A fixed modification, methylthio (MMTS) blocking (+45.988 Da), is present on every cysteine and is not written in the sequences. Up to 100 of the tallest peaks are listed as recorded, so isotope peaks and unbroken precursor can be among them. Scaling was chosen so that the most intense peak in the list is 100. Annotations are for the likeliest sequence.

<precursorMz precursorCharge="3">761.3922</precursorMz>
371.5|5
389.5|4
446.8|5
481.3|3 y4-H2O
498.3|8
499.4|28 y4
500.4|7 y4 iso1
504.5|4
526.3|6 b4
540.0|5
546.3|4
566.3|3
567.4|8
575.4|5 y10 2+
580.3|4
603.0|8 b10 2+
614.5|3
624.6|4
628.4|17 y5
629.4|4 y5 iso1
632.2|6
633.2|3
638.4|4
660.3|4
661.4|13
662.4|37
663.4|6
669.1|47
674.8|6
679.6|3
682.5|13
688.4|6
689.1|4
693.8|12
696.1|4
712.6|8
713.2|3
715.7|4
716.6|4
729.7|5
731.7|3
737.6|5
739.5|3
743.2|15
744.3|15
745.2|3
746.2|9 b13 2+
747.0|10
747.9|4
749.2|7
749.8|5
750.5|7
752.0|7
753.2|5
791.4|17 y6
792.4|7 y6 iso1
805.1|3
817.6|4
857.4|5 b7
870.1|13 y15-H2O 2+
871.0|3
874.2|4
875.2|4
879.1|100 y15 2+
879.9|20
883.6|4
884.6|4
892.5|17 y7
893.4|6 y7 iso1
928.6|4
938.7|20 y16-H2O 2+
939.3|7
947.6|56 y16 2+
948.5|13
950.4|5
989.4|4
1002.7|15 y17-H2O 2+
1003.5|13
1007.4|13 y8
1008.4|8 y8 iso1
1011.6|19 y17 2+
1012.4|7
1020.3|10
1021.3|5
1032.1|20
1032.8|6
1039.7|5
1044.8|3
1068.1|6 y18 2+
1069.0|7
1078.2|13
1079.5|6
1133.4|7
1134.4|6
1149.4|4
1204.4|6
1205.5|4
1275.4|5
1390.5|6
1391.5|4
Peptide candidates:
* FIQHPYAYLAADTYEPVRK - very high, 99%
Modifications: none; Molecular formula: C108H156N26O29; Precursor mass error: +0.7 ppm; Explained intensity: 41%; Cleavages seen: 12 of 18; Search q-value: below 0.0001; Species: Bemisia tabaci; Residues the ladder does not order: P5-A7, Y8-L9, P16-K19

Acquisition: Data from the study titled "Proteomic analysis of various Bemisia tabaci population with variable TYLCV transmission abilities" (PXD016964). This one is from Bemisia tabaci. Digested with trypsin. These spectra were measured on LTQ Orbitrap Velos. Fragment masses are of low resolution, good to about 0.5 m/z.